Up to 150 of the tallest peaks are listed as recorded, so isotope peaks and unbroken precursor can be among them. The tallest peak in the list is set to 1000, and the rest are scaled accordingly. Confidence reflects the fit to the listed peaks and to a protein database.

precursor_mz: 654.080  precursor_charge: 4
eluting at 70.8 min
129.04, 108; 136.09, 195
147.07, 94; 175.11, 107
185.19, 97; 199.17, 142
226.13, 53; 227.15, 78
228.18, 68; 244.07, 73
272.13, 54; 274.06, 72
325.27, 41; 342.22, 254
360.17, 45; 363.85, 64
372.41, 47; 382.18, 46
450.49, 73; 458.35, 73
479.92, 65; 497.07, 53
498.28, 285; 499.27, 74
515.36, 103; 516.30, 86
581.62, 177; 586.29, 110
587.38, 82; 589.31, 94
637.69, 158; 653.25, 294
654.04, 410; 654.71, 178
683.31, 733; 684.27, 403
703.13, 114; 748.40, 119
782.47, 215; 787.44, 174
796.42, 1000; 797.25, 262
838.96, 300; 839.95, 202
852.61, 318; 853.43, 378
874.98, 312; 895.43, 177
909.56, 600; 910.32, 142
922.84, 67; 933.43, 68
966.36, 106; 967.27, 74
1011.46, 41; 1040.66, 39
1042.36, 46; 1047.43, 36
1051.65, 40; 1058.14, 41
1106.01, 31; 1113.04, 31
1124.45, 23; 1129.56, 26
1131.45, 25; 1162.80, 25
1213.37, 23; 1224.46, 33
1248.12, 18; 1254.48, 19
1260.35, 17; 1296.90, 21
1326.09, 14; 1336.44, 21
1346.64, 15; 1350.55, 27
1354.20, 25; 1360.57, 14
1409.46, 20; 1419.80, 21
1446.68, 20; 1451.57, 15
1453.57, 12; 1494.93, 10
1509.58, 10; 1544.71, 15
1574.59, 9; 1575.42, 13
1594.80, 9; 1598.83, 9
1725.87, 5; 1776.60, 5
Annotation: 129.04 a1, 175.11 y1, 244.07 a2, 272.13 b2, 342.22 y7^2 or y3-17, 458.35 y4, 498.28 y5-17, 499.27 y5-17 13C, 515.36 y5, 581.62 b9^2, 586.29 y6, 683.31 y7, 684.27 y7 13C, 787.44 b13-18^2, 796.42 y8, 797.25 y8 13C, 852.61 b14^2, 909.56 y9, 966.36 b16^2, 1047.43 b8
Sequence: RDREMEDDDVESNLLLPAGVALR
Confidence in the match: 90%
Monoisotopic mass: 2612.2864 Da
Explained intensity: 48%
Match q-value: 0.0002
Order taken from the database: R1-D2, R3-D8, V10-L14, V20-L22

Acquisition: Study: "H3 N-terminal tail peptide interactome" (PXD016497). Source species: Xenopus laevis. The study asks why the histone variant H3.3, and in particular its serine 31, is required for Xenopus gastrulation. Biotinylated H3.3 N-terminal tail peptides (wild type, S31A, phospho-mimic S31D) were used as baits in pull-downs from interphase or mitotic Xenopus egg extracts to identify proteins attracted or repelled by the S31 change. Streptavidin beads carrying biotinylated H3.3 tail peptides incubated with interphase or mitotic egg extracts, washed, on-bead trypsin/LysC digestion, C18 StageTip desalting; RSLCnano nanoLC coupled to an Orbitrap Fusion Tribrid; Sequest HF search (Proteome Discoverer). Conditions of this sample: material: egg extract; extract: biotinylated H3.3 N-terminal tail peptide pull-down, streptavidin beads. The protein sample was treated with trypsin for digestion. For these spectra the fragmentation method was HCD. Low-resolution MS/MS; allow 0.5 m/z on fragment masses.